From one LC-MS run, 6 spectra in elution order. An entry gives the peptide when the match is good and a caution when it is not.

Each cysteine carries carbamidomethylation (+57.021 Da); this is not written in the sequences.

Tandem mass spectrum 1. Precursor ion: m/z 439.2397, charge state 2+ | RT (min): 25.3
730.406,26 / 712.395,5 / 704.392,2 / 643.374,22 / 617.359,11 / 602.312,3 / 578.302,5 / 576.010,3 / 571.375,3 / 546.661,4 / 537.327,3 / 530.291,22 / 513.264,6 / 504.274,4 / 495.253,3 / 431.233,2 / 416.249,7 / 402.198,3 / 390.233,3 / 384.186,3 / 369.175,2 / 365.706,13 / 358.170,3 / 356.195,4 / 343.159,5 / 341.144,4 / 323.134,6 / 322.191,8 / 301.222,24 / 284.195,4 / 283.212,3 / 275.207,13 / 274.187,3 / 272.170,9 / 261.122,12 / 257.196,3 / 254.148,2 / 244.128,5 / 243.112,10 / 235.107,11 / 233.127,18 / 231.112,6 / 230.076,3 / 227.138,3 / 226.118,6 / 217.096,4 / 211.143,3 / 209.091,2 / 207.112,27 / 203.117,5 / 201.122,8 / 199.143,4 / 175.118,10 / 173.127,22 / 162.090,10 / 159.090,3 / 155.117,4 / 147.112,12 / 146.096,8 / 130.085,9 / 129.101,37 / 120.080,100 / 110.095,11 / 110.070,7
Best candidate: no confident match
Measured neutral mass: 876.465 Da

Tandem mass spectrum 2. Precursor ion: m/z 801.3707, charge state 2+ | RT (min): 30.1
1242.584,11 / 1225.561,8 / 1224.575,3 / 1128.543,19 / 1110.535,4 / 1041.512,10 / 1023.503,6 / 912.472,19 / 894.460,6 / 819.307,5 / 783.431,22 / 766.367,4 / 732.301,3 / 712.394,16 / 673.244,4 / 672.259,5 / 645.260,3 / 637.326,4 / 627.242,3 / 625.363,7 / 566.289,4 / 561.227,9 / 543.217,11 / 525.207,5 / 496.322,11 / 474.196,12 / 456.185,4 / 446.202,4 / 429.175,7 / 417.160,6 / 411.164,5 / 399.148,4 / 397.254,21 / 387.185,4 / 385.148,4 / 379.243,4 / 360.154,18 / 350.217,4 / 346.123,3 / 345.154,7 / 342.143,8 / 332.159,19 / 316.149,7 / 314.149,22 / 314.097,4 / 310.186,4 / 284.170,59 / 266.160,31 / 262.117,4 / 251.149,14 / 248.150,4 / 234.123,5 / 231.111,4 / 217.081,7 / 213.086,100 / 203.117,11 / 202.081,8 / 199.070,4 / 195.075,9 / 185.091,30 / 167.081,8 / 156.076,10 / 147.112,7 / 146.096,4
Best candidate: (+26)-EGFNSEEASEVIHK (high)
Calculated mass: 1600.7369 Da; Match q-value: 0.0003; Protein match: MotA/TolQ/ExbB proton channel (Fjoh_0493, A5FMP4); Taxon: Flavobacterium johnsoniae; Measured neutral mass: 1600.727 Da
Fragment assignments: y1 at 147.112, a2 at 185.091, b2-H2O at 195.075, internal-SE-H2O at 199.070, internal-NS at 202.081, b2 at 213.086, internal-SE at 217.081, internal-FN-CO at 234.123, internal-IH at 251.149, internal-FN at 262.117, y2-H2O at 266.160, y2 at 284.170, internal-SEV at 316.149, a3 at 332.159, b3-H2O at 342.143, internal-SEE at 346.123, internal-VIH at 350.217, b3 at 360.154, y3-H2O at 379.243, internal-ASEV at 387.185, y3 at 397.254, internal-SEEA at 417.160, a4 at 446.202, b4-H2O at 456.185, b4 at 474.196, y4 at 496.322, b5-H2O at 543.217, b5 at 561.227, y5 at 625.363, b6-H2O at 672.259, b6-NH3 at 673.244, y6 at 712.394, y7 at 783.431, b7 at 819.307, y8-H2O at 894.460, y8 at 912.472, y9-H2O at 1023.503, y9 at 1041.512, y10-H2O at 1110.535, y10 at 1128.543, y11-H2O at 1224.575, y11-NH3 at 1225.561, y11 at 1242.584

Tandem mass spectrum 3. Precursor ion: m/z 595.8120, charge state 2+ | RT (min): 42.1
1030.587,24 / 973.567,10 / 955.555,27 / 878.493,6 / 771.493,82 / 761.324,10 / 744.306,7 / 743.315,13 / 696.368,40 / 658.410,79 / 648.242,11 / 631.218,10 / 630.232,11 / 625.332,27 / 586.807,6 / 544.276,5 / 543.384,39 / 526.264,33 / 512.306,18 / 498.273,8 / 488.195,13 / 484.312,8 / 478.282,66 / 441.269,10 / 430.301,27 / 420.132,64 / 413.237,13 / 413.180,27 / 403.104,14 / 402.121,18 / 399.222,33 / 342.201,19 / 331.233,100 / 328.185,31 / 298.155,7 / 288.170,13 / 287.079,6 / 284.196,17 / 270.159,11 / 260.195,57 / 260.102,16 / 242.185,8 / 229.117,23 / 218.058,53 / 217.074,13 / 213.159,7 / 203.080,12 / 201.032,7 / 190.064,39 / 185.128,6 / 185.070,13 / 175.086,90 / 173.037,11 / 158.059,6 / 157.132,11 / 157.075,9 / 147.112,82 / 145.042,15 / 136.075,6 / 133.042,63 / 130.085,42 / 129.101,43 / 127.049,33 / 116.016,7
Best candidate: CGW(ox)LDLVALK (high)
Calculated mass: 1189.6165 Da; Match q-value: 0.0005; Protein match: Adenylosuccinate synthetase (purA, A5FHR3); Taxon: Flavobacterium johnsoniae; Measured neutral mass: 1189.609 Da
Fragment assignments: y1-H2O at 129.101, y1-NH3 at 130.085, a1 at 133.042, y1 at 147.112, internal-AL-CO at 157.132, internal-AL at 185.128, a2 at 190.064, internal-LV at 213.159, b2 at 218.058, internal-LD at 229.117, y2-H2O at 242.185, internal-GW(ox) at 260.102, y2 at 260.195, internal-LVA at 284.196, internal-DLV at 328.185, y3 at 331.233, internal-LDL at 342.201, internal-DLVA at 399.222, b3-H2O at 402.121, b3 at 420.132, y4 at 430.301, internal-LDLV at 441.269, y8-H2O(2+) at 478.282, y5 at 543.384, internal-W(ox)LDL at 544.276, parent-H2O(2+) at 586.807, b5-H2O at 630.232, b5 at 648.242, y6 at 658.410, b6-H2O at 743.315, b6 at 761.324, y7 at 771.493, y8-H2O at 955.555, y8 at 973.567, y9 at 1030.587

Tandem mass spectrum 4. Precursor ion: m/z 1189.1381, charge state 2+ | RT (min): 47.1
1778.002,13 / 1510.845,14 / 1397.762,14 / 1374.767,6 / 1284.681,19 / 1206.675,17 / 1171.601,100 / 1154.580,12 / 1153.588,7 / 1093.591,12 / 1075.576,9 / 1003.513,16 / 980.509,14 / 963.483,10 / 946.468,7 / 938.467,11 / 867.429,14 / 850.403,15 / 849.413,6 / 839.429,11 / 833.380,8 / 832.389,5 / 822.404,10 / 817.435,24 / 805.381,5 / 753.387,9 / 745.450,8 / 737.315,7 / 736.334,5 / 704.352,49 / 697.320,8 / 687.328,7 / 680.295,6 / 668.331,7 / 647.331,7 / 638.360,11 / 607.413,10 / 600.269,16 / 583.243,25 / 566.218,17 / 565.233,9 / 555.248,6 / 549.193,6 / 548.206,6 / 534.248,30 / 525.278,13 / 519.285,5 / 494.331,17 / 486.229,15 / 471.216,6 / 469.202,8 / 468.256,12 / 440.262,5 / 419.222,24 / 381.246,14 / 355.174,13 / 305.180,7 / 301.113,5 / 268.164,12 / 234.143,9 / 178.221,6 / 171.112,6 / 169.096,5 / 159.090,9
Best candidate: (ac)-KSNNNPGILLLPAWLGIDNASK (high)
Calculated mass: 2376.2801 Da; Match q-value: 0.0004; Protein match: Dienelactone hydrolase (Fjoh_4659, A5FAV7); Taxon: Flavobacterium johnsoniae; Measured neutral mass: 2376.262 Da
Fragment assignments: imm(W) at 159.090, internal-PA at 169.096, b1 at 171.112, y2 at 234.143, internal-PGI at 268.164, internal-DNA at 301.113, y3 at 305.180, internal-PAW at 355.174, internal-PGIL at 381.246, y4 at 419.222, internal-LPAW at 468.256, b4-NH3 at 469.202, b4 at 486.229, internal-PGILL at 494.331, internal-PAWLG at 525.278, y5 at 534.248, b5-NH3 at 583.243, b5 at 600.269, internal-PGILLL at 607.413, internal-PAWLGI at 638.360, y6 at 647.331, b6-NH3 at 680.295, y7-NH3 at 687.328, b6 at 697.320, y7 at 704.352, b7-H2O at 736.334, b7-NH3 at 737.315, y8 at 817.435, a8 at 839.429, b8-H2O at 849.413, b8-NH3 at 850.403, b8 at 867.429, b9-NH3 at 963.483, b9 at 980.509, y9 at 1003.513, b10-H2O at 1075.576, b10 at 1093.591, y11-H2O at 1153.588, y11-NH3 at 1154.580, y11 at 1171.601, b11 at 1206.675, y12 at 1284.681, b13 at 1374.767, y13 at 1397.762, y14 at 1510.845, y17 at 1778.002

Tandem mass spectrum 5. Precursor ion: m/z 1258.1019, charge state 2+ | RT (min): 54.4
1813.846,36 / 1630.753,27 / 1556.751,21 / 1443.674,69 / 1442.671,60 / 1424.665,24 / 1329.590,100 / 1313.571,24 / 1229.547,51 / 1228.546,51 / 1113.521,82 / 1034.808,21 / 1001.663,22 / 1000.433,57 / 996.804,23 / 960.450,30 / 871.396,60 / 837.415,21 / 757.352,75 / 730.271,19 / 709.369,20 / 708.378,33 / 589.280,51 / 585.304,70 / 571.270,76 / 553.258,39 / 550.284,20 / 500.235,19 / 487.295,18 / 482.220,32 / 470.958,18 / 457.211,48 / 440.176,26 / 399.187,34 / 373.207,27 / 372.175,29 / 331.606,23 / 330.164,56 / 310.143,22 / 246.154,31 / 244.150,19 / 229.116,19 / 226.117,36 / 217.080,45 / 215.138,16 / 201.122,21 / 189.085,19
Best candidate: TDLSTAIEELLTDIENGDKFM(diox)K (high)
Calculated mass: 2514.2047 Da; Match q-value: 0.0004; Protein match: DUF4254 domain-containing protein (Fjoh_1045, A5FL35); Taxon: Flavobacterium johnsoniae; Measured neutral mass: 2514.189 Da
Fragment assignments: a2 at 189.085, internal-LS at 201.122, internal-LT at 215.138, b2 at 217.080, internal-DL at 229.116, y2 at 310.143, b3 at 330.164, internal-IEE at 372.175, internal-LSTA at 373.207, b4-H2O at 399.187, y3 at 457.211, b5-H2O at 500.235, b6-H2O at 571.270, y4 at 585.304, b6 at 589.280, y6 at 757.352, y7 at 871.396, b9 at 960.450, y8 at 1000.433, y9 at 1113.521, y10 at 1228.546, y10 iso1 at 1229.547, y11 at 1329.590, y12-H2O at 1424.665, y12 at 1442.671, y12 iso1 at 1443.674, y15 at 1813.846

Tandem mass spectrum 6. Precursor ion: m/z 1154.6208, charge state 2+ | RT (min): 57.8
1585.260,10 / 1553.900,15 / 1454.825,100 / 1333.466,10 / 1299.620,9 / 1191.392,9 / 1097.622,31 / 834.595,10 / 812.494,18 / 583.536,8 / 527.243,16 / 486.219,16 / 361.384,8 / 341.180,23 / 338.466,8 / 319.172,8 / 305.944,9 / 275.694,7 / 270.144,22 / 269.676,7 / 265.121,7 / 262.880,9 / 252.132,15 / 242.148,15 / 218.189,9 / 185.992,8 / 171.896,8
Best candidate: (ac)-NLAADLDVPFLGEVPIVQSIR (low)
Measured neutral mass: 2307.227 Da
Fragment assignments: a2 at 242.148, b2-H2O at 252.132, b2 at 270.144, b3 at 341.180, b5 at 527.243, y7 at 812.494, y10 at 1097.622, y13 at 1454.825, y14 at 1553.900

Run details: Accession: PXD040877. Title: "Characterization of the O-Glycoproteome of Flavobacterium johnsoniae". The sample material stems from Flavobacterium johnsoniae UW101. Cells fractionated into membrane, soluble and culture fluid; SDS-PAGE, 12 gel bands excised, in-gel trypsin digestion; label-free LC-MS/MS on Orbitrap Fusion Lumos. Conditions of this sample: strain: UW101; material: soluble fraction; extract: SDS-PAGE gel bands, trypsin digest. The digestion used trypsin. Instrument used: Orbitrap Fusion Lumos.